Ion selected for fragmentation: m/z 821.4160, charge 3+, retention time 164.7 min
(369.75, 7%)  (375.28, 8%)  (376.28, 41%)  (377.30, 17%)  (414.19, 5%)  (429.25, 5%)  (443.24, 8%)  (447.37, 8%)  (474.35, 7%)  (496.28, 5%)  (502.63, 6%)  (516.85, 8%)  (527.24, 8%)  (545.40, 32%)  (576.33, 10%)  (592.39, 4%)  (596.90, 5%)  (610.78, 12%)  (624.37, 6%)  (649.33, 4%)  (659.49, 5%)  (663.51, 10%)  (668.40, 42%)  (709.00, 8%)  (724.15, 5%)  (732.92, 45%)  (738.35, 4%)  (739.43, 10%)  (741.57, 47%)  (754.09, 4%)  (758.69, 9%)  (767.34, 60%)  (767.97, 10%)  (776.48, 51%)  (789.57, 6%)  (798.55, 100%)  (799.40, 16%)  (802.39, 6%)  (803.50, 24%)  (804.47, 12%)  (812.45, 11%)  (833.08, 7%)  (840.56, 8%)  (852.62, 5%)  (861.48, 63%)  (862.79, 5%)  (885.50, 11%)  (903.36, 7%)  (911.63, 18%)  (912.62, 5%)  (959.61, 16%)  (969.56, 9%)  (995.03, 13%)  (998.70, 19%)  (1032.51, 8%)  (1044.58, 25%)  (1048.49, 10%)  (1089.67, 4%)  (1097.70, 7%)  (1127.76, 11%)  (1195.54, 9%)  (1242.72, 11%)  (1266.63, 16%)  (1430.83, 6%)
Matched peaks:
y3+	375.28
y4+	474.35
y5+	545.40
y7+	741.57
y8+	798.55
y9+	911.63
y10+	998.70
y11+	1127.76
y12+	1242.72
y14+	1430.83
y15++	789.57
b2+	496.28
b3+	624.37
b4+	738.35
b4++	369.75
b5+	885.50
b5++	443.24
b6+	1032.51
b6++	516.85
b7+	1089.67
b8++	610.78
b9++	668.40
b10++	732.92
b11++	776.48
b12++	833.08
b13++	861.48
b15++	959.61
b16++	995.03
b17++	1044.58
b11-H2O++	767.34
b13-H2O++	852.62
y8+ 13C	799.40
y9+ 13C	912.62
Likeliest peptide: [TMT6plex]-EHQNFFGMDESLGPVAVSLR (99%)
Mass error: -0.0 ppm; Backbone bonds with an ion: 15 of 19; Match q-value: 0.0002; Source protein: Signal-induced proliferation-associated protein 1 (SIPA1, Q96FS4); Observed mass: 2461.226 Da

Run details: The sample derives from Homo sapiens. Sample details: run type: fraction series; strain: Jurkat; material: cells; health: T-cell acute lymphoblastic leukemia cell line; time: 4 hours; tmt channels: vehicle (DMSO) x3, ALV1 1 µM, ALV2 1 µM; fraction: 22. The digesting enzyme was trypsin. How were the spectra acquired? On Orbitrap Fusion Lumos, using CID. Fragment m/z values are accurate only to about 0.5.